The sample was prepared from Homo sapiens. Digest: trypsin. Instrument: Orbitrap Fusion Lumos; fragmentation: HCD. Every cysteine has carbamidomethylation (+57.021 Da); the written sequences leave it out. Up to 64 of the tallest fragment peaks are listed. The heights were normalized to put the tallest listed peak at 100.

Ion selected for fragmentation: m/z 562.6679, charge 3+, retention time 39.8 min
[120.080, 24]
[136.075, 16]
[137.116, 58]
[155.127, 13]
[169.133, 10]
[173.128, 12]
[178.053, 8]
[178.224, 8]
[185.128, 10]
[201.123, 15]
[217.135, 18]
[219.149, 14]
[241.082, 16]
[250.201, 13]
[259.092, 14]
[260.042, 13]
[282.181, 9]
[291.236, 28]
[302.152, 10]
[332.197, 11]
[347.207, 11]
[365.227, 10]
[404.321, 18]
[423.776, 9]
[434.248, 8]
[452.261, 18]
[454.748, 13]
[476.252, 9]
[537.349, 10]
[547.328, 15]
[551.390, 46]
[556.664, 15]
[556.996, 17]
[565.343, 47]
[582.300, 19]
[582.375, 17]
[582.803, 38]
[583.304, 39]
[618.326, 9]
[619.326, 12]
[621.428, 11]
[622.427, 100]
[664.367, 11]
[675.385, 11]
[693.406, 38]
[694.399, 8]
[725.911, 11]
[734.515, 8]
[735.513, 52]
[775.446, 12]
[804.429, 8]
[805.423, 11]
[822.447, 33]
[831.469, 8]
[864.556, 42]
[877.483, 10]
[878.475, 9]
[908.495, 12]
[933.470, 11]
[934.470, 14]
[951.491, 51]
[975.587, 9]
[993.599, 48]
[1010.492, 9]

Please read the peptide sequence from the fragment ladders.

Converting the precursor at m/z 562.6679 (3+) to neutral mass gives 1684.982 Da.

Stepping through the y ions from the C-terminus, beginning from water plus a proton (19.018):
y1 155.127: +136.109 = K(+8.01)
y2 291.236: +136.109 = K(+8.01)
y3 404.321: +113.085 = L/I
y4 551.390: +147.069 = F
y5 622.427: +71.037 = A
y6 735.513: +113.086 = L/I
y7 864.556: +129.043 = E
y8 993.599: +129.043 = E
From the final y ion to the whole peptide (MH+): 692.39 = an open gap

Reading the b ions from the N-terminus, with a proton (1.007) as the start:
b? 365.227: +364.220 = an open gap
b? 452.261: +87.034 = S
b? 565.343: +113.082 = L/I
b? 693.406: +128.063 = Q
b? 822.447: +129.041 = E
b? 951.491: +129.044 = E

The steps fix (364.220 Da)SLQEELAFLK(+8.01)K(+8.01), where a mass stands for residues that they leave open. L is written for L/I.

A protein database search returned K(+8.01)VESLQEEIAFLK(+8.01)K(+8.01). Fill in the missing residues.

K(+8.01)VE accounts for the 364.220 gap (calc. 364.220).
Whole peptide: calculated 1684.983 Da, measured 1684.982.

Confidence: 99%
Peak identities:
120.080 F immonium
137.116 y1-H2O
155.127 y1
173.128 internal-SL-CO
185.128 internal-IA
201.123 internal-SL
241.082 internal-EE-H2O
250.201 internal-LK(+8.01)
259.092 internal-EE
291.236 y2
332.197 internal-IAF
347.207 b6++
365.227 b3
404.321 y3
423.776 y7-H2O++
434.248 b4-H2O
452.261 b4
476.252 b8++
537.349 a5
551.390 y4
556.664 precursor-H2O+++
556.996 precursor-NH3+++
565.343 b5
622.427 y5
693.406 b6
725.911 y12++
735.513 y6
775.446 y13++
804.429 b7-H2O
805.423 b7-NH3
822.447 b7
864.556 y7
933.470 b8-H2O
934.470 b8-NH3
951.491 b8
975.587 y8-H2O
993.599 y8